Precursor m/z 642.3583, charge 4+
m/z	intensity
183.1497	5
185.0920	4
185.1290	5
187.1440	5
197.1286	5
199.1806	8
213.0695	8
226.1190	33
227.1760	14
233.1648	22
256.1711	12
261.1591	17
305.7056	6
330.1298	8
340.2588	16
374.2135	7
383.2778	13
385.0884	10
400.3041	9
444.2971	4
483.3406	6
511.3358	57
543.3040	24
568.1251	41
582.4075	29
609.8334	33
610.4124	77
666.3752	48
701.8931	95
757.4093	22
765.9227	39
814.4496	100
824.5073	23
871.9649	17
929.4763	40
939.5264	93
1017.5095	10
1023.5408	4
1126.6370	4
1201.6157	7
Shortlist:
1) RLLQVVDDPQALAIFLRDEQAR, 99%
PTMs: none
Monoisotopic mass: 2565.4027 Da
Precursor error: +0.5 ppm
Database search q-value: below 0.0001
Neutral mass: 2565.404 Da
Order not fixed by the main ion series: R1-L3, A13-E19, Q20-R22
Ion assignments: 814.45 y14 2+, 701.89 y12 2+, 939.53 b8, 511.34 b4, 666.38 y11 2+, 929.48 y16 2+, 765.92 y13 2+, 609.83 y10 2+, 226.12 internal PQ, 543.30 y14 3+, 824.51 b7, 233.16 internal IF-CO, 757.41 y13-NH3 2+, 871.96 y15 2+, 261.16 internal IF, 227.18 internal LL, 383.28 b3, 256.17 b4 2+, 1017.51 y8-NH3, 330.13 internal VDD, 199.18 internal LL-CO, 374.21 y3, 305.71 b5 2+, 483.34 a4, 185.13 internal AL

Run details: Biological source: Mus musculus. The protein sample was treated with trypsin for digestion. MS instrument: Q Exactive HF-X | fragmentation: HCD.